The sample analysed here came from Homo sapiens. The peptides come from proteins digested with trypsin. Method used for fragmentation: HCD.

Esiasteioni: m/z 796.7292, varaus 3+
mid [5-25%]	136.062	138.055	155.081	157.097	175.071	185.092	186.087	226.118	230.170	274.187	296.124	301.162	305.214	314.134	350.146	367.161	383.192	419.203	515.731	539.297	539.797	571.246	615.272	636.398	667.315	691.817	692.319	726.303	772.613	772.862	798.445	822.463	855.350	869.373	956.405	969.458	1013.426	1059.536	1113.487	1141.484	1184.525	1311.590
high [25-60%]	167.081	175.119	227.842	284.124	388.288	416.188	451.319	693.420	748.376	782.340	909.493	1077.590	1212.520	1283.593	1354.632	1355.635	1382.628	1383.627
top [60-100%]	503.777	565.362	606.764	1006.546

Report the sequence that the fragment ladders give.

Since the precursor at m/z 796.7292 has charge 3+, its neutral mass is 2387.166 Da.

From the C-terminus, the y series, with water plus one proton (19.018) as its origin:
y1 451.319: +432.301 = K(+304.21)
y2 565.362: +114.043 = N
y3 636.398: +71.036 = A
y4 693.420: +57.022 = G
y5 822.463: +129.043 = E
y6 909.493: +87.030 = S
y7 1006.546: +97.053 = P
y8 1077.590: +71.044 = A
Step from the final y ion to the whole peptide (MH+): 1310.58 = unidentified residues

Start at 1.007 (a proton) and follow the b series from the N-terminus:
b? 416.188: +415.181 = unidentified residues
b? 667.315: +251.127 = unidentified residues
b? 782.340: +115.025 = D
b? 869.373: +87.033 = S
b? 956.405: +87.032 = S
b? 1013.426: +57.021 = G
b? 1141.484: +128.058 = Q
b? 1212.520: +71.036 = A
b? 1311.590: +99.070 = V
b? 1382.628: +71.038 = A

From these steps alone: [gap 415.181][gap 251.127]DSSGQAVAPSEGANK[TMTpro].

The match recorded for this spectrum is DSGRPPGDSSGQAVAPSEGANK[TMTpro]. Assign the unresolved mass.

415.181: DSGR, 415.182 by calculation
251.127: PPG, 251.127 by calculation
Its calculated mass is 2387.164 Da, and the precursor gives 2387.166.

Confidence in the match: 99%
Explained peaks: {"451.32": "y1", "565.36": "y2", "636.40": "y3", "693.42": "y4", "822.46": "y5", "909.49": "y6", "1006.55": "y7", "503.78": "y7^2", "1077.59": "y8", "539.30": "y8^2", "416.19": "b4", "667.32": "b7", "782.34": "b8", "869.37": "b9", "956.41": "b10", "1013.43": "b11", "1141.48": "b12", "571.25": "b12^2", "1212.52": "b13", "606.76": "b13^2", "1311.59": "b14", "1382.63": "b15", "691.82": "b15^2", "175.07": "a2", "1113.49": "a12", "1184.53": "a13", "1283.59": "a14", "1354.63": "a15", "155.08": "int. PG", "157.10": "int. PS-CO", "167.08": "int. PS-H2O", "185.09": "int. PS", "186.09": "int. GQ", "296.12": "int. PSE-H2O", "301.16": "int. SGR", "314.13": "int. PSE", "367.16": "int. PPGD", "305.21": "intact tag", "692.32": "b15^2+i", "1355.64": "a15+i", "1383.63": "b15+i"}